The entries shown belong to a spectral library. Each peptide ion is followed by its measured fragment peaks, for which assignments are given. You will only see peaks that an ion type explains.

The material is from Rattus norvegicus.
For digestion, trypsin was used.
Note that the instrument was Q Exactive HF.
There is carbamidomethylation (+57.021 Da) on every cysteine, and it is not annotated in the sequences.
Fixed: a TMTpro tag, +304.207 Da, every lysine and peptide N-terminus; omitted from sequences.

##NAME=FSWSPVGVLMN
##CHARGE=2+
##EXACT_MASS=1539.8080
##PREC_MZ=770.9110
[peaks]
120.081 : 22.1 (imm(F))
169.133 : 21.4 (int PV-CO)
197.128 : 7.7 (int PV)
217.137 : 17.3 (int LM-CO)
245.132 : 8.6 (int LM)
254.149 : 25.8 (int PVG)
264.101 : 16.5 (y2)
270.180 : 7.8 (int GVL)
305.214 : 6.7 (cleaved tag)
452.283 : 12.4 (b1)
539.315 : 14.6 (b2)
697.400 : 6.4 (a3)
725.394 : 25.7 (b3)
784.431 : 6.8 (a4)
794.415 : 38.3 (b4-H2O)
812.425 : 100.0 (b4)
909.478 : 5.8 (b5)
1008.547 : 12.6 (b6)
1037.569 : 7.0 (a7)
1065.569 : 71.5 (b7)
1136.642 : 5.2 (a8)
1164.637 : 18.7 (b8)
$$$$
Confidence: secure, 99%

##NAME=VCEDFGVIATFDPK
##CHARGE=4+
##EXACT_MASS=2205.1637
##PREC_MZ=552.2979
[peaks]
120.081 : 73.3 (imm(F))
173.092 : 5.6 (int AT)
185.128 : 4.2 (int IA)
263.103 : 5.3 (int DF)
270.181 : 3.4 (int GVI)
305.214 : 10.7 (cleaved tag)
364.150 : 5.0 (int TFD)
376.288 : 6.0 (a1)
404.283 : 31.3 (b1)
405.107 : 4.0 (int CED)
451.320 : 38.3 (y1)
548.373 : 100.0 (y2)
564.313 : 16.6 (b2)
663.399 : 7.7 (y3)
693.356 : 8.5 (b3)
808.383 : 43.1 (b4)
955.451 : 8.1 (b5)
994.462 : 5.9 (b6-H2O)
1012.472 : 48.0 (b6)
1083.547 : 3.8 (a7)
1093.530 : 3.0 (b7-H2O)
1111.541 : 18.7 (b7)
$$$$
Confidence: secure, 99%

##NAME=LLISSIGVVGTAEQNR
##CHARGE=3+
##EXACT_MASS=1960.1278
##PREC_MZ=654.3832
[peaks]
157.097 : 3.3 (int GV)
175.119 : 8.0 (y1)
258.145 : 3.8 (int SIG)
272.135 : 3.3 (y2-NH3)
305.214 : 3.5 (cleaved tag)
417.220 : 9.0 (y3)
418.298 : 18.0 (b1)
531.382 : 54.8 (b2)
546.263 : 11.7 (y4)
617.300 : 15.4 (y5)
644.466 : 43.3 (b3)
713.488 : 29.0 (b4-H2O)
718.348 : 20.1 (y6)
731.499 : 22.7 (b4)
757.358 : 11.8 (y7-H2O)
758.348 : 6.3 (y7-NH3)
775.369 : 100.0 (y7)
790.535 : 4.1 (a5)
800.520 : 59.3 (b5-H2O)
818.530 : 50.8 (b5)
856.423 : 12.9 (y8-H2O)
874.437 : 50.3 (y8)
903.621 : 3.9 (a6)
913.604 : 13.2 (b6-H2O)
931.615 : 7.0 (b6)
970.625 : 3.8 (b7-H2O)
973.506 : 8.9 (y9)
988.636 : 56.6 (b7)
1012.514 : 7.7 (y10-H2O)
1030.527 : 36.3 (y10)
1087.705 : 7.3 (b8)
$$$$
Confidence: secure, 99%

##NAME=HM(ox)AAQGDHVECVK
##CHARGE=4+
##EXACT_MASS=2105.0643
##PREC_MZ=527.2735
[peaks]
110.071 : 100.0 (imm(H))
221.640 : 22.8 (b1^2)
305.214 : 21.5 (cleaved tag)
414.278 : 10.6 (a1)
442.273 : 32.9 (b1)
451.320 : 48.7 (y1)
525.310 : 9.3 (b2-CH4SO)
550.388 : 11.5 (y2)
589.308 : 22.8 (b2)
660.345 : 13.9 (b3)
710.422 : 18.2 (y3)
839.461 : 22.1 (y4)
967.491 : 12.7 (b7-CH4SO)
1031.489 : 16.0 (b7)
1104.548 : 9.3 (b8-CH4SO)
1140.550 : 13.3 (a8)
1168.547 : 12.4 (b8)
1446.733 : 8.0 (y10)
$$$$
Confidence: secure, 99%